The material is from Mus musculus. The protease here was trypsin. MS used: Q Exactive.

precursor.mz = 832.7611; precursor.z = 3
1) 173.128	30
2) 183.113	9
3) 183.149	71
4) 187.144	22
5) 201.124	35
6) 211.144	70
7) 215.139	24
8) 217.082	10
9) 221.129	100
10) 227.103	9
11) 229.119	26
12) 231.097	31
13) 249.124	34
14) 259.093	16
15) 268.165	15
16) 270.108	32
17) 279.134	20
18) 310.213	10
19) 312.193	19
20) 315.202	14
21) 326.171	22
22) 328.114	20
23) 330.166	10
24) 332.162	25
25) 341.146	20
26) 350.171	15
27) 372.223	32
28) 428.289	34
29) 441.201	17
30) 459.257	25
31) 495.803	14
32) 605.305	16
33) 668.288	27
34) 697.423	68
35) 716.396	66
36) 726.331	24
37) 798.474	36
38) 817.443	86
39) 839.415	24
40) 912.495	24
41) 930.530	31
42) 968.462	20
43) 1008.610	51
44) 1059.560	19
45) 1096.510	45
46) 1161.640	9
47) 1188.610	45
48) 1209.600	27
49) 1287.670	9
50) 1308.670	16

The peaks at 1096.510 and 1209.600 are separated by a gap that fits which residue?
The spacing of 113.090 matches leucine or isoleucine (L/I), whose residue mass is 113.084.

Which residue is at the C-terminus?
Lysine [K].

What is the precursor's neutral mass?
(m/z − 1.00728) × 3 = 2495.261 Da.

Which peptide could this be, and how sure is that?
{"DPDIGDLLEQLVEEITGSLSGPAK": "99%"}

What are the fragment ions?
{"int IT-CO": 187.144, "y2-NH3": 201.124, "int IT": 215.139, "y5-H2O++": 221.129, "int DI": 229.119, "int EE-CO": 231.097, "int EE": 259.093, "y3": 315.202, "int PDI": 326.171, "b3": 328.114, "y4": 372.223, "b4": 441.201, "y5": 459.257, "y8": 716.396, "b7": 726.331, "y9": 817.443, "b8": 839.415, "y10": 930.530, "b9": 968.462, "y11": 1059.560, "b10": 1096.510, "y12": 1188.610, "b11": 1209.600, "y13": 1287.670, "b12": 1308.670}

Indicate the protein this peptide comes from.
Phosphatidylinositol 4-kinase alpha (Pi4ka, E9Q3L2), residues 1708 to 1731.

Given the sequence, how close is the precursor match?
Computed m/z 832.7620, giving -1.1 ppm error.